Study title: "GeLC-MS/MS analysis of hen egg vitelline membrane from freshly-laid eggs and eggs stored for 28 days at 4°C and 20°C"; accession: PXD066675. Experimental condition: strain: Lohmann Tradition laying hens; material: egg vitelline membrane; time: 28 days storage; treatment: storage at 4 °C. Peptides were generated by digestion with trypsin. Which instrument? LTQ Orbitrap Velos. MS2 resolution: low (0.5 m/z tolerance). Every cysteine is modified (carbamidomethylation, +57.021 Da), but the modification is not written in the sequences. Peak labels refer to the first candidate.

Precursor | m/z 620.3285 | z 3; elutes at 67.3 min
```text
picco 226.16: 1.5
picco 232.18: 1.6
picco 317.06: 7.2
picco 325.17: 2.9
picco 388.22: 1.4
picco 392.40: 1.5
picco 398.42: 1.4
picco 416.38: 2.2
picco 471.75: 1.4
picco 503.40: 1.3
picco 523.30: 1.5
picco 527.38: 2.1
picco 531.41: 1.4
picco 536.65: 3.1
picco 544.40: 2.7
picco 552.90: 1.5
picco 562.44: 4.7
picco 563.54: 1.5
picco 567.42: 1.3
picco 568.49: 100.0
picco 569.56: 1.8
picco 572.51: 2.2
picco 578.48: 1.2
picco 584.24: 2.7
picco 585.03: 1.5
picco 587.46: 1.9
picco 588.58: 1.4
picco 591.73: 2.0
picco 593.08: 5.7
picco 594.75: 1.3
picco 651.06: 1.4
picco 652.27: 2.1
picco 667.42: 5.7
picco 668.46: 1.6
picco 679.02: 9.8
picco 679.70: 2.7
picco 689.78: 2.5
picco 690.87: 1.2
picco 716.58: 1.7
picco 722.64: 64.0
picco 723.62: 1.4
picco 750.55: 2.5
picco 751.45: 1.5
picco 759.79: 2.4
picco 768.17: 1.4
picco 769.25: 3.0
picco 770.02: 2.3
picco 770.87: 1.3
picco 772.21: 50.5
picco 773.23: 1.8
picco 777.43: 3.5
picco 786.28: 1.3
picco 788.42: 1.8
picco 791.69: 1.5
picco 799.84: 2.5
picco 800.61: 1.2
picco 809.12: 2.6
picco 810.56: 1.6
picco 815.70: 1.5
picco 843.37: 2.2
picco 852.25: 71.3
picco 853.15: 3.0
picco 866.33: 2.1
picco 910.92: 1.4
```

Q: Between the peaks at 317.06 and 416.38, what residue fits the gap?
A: Delta = 99.32; match: valine (V) (residue mass 99.07).

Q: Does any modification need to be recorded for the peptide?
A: Nope.

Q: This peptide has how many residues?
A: Number of residues: 18.

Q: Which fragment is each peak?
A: 667.42 = y7, 536.65 = y10^2+ +EFK, 679.02 = y13^2+ +EGV, 722.64 = y14^2+ +S, 772.21 = y15^2+ +V, 852.25 = y16^2+ +C, 568.49 = y16^3+, 317.06 = b3 +GVC, 416.38 = b4 +V, 668.46 = y7 isotope

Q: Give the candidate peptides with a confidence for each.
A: GVCVSEGVEFKPGAVVPK 99%

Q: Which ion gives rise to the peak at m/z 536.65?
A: The ion observed at m/z 536.65 is y10^2+. It represents the last 10 residues (EFKPGAVVPK), charge 2+.